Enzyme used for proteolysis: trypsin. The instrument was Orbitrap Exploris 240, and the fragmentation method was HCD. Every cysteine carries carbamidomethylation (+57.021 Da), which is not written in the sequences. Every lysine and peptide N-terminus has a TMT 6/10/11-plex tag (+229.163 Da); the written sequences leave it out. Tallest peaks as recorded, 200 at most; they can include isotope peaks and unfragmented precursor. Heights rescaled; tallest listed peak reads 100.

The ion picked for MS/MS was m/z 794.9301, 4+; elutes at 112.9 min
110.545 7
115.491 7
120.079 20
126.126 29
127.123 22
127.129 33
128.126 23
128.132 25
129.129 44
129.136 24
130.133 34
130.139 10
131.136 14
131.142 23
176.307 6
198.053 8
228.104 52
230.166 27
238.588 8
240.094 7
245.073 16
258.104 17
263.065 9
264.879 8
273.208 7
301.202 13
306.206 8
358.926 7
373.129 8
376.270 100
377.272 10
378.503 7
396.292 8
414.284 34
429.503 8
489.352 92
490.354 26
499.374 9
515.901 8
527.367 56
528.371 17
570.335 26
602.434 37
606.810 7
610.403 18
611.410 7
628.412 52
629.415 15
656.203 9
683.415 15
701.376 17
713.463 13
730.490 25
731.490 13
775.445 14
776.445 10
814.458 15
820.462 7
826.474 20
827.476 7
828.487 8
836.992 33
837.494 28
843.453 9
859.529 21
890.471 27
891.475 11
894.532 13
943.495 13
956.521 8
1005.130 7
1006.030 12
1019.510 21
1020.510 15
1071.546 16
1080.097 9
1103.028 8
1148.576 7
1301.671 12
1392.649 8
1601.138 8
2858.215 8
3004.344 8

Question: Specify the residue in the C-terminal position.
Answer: K, lysine.

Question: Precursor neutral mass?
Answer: Computed: 3175.691 Da. Method: (m/z − 1.00728) × 4.

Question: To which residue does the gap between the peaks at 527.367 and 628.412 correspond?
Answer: The gap equals 101.045 and corresponds to threonine (T), which has a residue mass of 101.048.

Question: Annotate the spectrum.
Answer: y1 (376.270); y2 (489.352); y3 (602.434); y4 (730.490); y5 (859.529); y10^2 (836.992); b1 (301.202); b2 (414.284); b3 (527.367); b4 (628.412); b5 (775.445); b6 (890.471); b7 (1019.510); y4-NH3 (713.463); y10-NH3^2 (828.487); b4-H2O (610.403); b6-CH4SO (826.474); a1 (273.208); a3 (499.374); int EQ-H2O (240.094); int DE (245.073); int EQ (258.104); int M(ox)D (263.065); int DEQ (373.129); int PKD (570.335); int DLPK (683.415); int PKDM (701.376); int PKDML (814.458); int PKDMLE (943.495); cleaved tag (230.166); reporter ion (126.126); reporter ion (127.123); reporter ion (127.129); reporter ion (128.126); reporter ion (128.132); reporter ion (129.129); reporter ion (129.136); reporter ion (130.133); reporter ion (130.139); reporter ion (131.136); reporter ion (131.142); y1 M+1 (377.272); y2 M+1 (490.354); b3 M+1 (528.371); b4-H2O M+1 (611.410); b4 M+1 (629.415); y4 M+1 (731.490); b5 M+1 (776.445); b6-CH4SO M+1 (827.476); y10^2 M+1 (837.494); b6 M+1 (891.475); b7 M+1 (1020.510)

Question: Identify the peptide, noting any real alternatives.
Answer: AILTM(ox)DEQEDLPKDMLEQLLK, probability 99%

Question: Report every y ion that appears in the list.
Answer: y1, y2, y3, y4, y5 and y10.